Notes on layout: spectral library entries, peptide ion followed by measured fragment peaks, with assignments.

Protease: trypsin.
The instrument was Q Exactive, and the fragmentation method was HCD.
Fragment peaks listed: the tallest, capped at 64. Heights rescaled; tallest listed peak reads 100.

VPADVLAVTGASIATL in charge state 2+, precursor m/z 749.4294
120.08/37
129.10/24
132.10/14 y1
136.08/46
143.12/17
145.10/15
171.15/35
173.09/45
173.13/15
175.12/31
183.15/13
187.14/96
197.13/19 b2
198.09/19
199.14/17
199.18/20
201.12/29
215.14/58 y2-18
227.17/15
233.15/98 y2
244.17/16
268.17/16 b3
284.12/29 internal PAD
286.18/46 y3-18
299.13/32
355.20/23 a4
383.19/48 b4
385.25/19
442.28/39
453.26/36
454.27/14
482.26/19 b5
496.28/27 internal PADVL
497.78/29
532.29/61
541.30/31
559.28/15
567.31/34 internal PADVLA
588.83/30
595.35/17 b6
666.38/63 b7
730.38/13
740.92/13 prec-17^2
765.45/55 b8
767.42/13
801.44/21
809.42/14
848.49/16 b9-18
866.50/13 b9
880.45/17
881.45/24
895.49/20
905.49/14
923.52/19 b10
959.00/19
994.56/20 b11
1012.50/16
1013.49/20
1015.55/31
1063.58/100 b12-18
1081.59/15 b12
1117.56/20
1297.63/15
1298.63/30
Assignment confidence: 0.99